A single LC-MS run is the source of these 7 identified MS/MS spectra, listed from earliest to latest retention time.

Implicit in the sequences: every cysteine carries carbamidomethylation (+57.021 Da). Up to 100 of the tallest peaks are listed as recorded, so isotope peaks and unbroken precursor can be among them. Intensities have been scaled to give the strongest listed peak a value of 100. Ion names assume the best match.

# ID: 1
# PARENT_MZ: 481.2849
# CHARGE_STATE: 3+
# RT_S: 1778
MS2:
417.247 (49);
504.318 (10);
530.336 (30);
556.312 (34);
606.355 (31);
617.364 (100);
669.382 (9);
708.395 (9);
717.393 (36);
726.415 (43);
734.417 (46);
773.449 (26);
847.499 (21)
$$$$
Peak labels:
  417.247 y3
  530.336 y4
  617.364 y5
  773.449 y7
  556.312 b6
  726.415 b8
  708.395 b8-H2O
Top candidate: KALEGGLGVSLLER, 0.90

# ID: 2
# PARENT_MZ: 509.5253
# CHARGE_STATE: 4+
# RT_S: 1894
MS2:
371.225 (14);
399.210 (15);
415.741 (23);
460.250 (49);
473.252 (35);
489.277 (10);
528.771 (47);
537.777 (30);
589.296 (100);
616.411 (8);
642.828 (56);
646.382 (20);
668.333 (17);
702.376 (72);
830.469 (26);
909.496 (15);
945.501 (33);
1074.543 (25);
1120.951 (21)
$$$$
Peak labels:
  460.250 y4
  589.296 y5
  702.376 y6
  830.469 y7
  415.741 y7++
  945.501 y8
  473.252 y8++
  1074.543 y9
  537.777 y9++
  371.225 b3
  528.771 y9-H2O++
  642.828 y11-NH3++
Top candidate: LKELYSQVEDKIEGIDR, 0.90

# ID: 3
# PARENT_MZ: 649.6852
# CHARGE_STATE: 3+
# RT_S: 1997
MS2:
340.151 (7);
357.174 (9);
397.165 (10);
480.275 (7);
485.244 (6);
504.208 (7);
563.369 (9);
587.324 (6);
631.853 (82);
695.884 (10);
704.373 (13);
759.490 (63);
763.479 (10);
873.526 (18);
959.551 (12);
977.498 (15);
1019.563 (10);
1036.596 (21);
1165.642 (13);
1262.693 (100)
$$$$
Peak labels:
  563.369 y4
  759.490 y6
  873.526 y7
  1036.596 y8
  1165.642 y9
  1262.693 y10
  631.853 y10++
  695.884 y12++
  1019.563 y8-NH3
  504.208 int(PEYN)
Top candidate: SLQDLGAPEYNPVFLKR, 0.90

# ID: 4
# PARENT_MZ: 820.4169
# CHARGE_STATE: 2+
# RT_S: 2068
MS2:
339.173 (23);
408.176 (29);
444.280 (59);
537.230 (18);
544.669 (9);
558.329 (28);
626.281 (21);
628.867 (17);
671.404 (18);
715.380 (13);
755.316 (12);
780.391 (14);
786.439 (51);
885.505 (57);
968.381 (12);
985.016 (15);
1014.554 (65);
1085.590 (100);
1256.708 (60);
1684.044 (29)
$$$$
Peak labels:
  444.280 y4
  558.329 y5
  671.404 y6
  786.439 y7
  885.505 y8
  1014.554 y9
  1085.590 y10
  339.173 b3
  626.281 b6
  755.316 b7
  537.230 b5-H2O
Top candidate: [-17.0265]-QNISEAEVDINPSIK, 0.99

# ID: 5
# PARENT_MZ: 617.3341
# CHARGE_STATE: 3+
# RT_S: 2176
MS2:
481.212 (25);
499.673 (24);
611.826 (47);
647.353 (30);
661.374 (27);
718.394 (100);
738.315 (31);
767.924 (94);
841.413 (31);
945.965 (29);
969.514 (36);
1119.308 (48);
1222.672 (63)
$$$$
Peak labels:
  841.413 y7
  969.514 y8
  1222.672 y11
  611.826 y11++
  661.374 y12++
  718.394 y13++
  767.924 y14++
Top candidate: DSLVNVGPVKDFAYGLR, 0.90

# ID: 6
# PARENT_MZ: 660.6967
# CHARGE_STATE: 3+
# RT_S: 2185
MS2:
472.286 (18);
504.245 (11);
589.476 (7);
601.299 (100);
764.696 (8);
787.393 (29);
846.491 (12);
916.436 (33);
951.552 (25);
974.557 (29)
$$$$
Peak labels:
  504.245 y4
  601.299 y5
  787.393 y7
  916.436 y8
  951.552 b8
Top candidate: [-17.0265]-QKIELKDIIESVPEAER, 0.90

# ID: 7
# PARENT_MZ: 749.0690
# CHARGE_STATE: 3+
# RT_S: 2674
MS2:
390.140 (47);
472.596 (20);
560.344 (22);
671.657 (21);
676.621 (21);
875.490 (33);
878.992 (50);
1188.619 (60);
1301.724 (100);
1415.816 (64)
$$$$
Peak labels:
  560.344 y5
  875.490 y8
  1188.619 y11
  1301.724 y12
  878.992 y16++
  390.140 b3
Top candidate: [+42.0106]-AM[+15.9949]EVTQLLINAQSIDGTVRK, 0.90

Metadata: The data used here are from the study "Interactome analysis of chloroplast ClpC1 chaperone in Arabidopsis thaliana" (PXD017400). Sample species: Arabidopsis thaliana. Sample details: material: rosette leaf, StrepTactin affinity eluate. Digestion: trypsin. Instrument used: Q Exactive.